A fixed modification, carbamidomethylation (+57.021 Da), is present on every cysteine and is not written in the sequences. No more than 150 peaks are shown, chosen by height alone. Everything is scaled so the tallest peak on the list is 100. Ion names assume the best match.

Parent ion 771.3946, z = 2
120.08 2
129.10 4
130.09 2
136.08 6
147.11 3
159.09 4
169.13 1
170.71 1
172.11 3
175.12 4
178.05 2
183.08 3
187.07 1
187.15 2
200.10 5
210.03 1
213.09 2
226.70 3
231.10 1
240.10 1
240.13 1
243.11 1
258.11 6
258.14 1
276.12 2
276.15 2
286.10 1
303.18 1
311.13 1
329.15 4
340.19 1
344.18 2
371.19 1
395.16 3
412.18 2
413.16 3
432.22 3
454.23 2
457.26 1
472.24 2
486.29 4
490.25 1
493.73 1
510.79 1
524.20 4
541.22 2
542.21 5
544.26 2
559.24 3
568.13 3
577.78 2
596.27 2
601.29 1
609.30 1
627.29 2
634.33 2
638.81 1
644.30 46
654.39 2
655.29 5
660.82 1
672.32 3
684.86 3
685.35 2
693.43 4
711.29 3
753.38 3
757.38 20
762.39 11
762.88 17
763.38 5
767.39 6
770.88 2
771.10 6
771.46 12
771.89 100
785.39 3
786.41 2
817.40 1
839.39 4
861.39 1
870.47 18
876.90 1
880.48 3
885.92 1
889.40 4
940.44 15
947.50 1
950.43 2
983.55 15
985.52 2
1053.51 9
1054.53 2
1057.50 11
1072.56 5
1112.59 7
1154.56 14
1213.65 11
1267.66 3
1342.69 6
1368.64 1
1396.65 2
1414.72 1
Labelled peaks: y1 at 175.12, y3 at 303.18, y4 at 432.22, y6 at 644.30, y7 at 757.38, y8 at 870.47, y9 at 983.55, y10 at 1112.59, y11 at 1213.65, y12 at 1342.69, b2 at 200.10, b3 at 329.15, b5 at 559.24, b6 at 672.32, b2-NH3 at 183.08, b3-H2O at 311.13, b4-H2O at 412.18, b4-NH3 at 413.16, b5-H2O at 541.22, b5-NH3 at 542.21, b6-NH3 at 655.29, b7-H2O at 767.39, b8-H2O at 880.48, a2 at 172.11, precursor-H2O++ at 762.39, precursor-NH3++ at 762.88, internal-PD at 213.09, internal-ET at 231.10, internal-EAG-H2O at 240.10, internal-EAG at 258.11, internal-TEL at 344.18
Matches:
1) QAETELLIPDEAGR, probability 0.99
Modifications: none; Chemical formula: C65H108N18O25; Mass error: +0.9 ppm; Intensity explained: 41%; Precursor neutral mass: 1540.775 Da; Peptide ends: one end was not made by the enzyme; Stretches of unproven order: Q1-A2, P9-D10, A12-G13

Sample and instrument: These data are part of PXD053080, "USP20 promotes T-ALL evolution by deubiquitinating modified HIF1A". Origin (species): Homo sapiens. Conditions of this sample: material: cell lysate immunoprecipitate; genotype: USP20-Flag overexpression; treatment: anti-Flag (USP20-Flag) pull-down. Proteolysis was carried out with trypsin. Acquisition instrument: Orbitrap Exploris 480. Note that fragments of known charge are reported as if singly charged.